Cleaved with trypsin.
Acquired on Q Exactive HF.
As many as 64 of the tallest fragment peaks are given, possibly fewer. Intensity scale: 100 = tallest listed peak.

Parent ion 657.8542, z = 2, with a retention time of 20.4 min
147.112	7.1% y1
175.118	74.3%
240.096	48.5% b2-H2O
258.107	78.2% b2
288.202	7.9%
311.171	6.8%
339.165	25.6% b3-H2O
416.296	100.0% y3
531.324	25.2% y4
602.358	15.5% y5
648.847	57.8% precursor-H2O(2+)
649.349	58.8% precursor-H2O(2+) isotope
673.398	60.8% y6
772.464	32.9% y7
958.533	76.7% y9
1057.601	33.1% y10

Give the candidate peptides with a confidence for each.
{"EQVGEVAAN[Deamidated]IRK": "very strong, 99%"}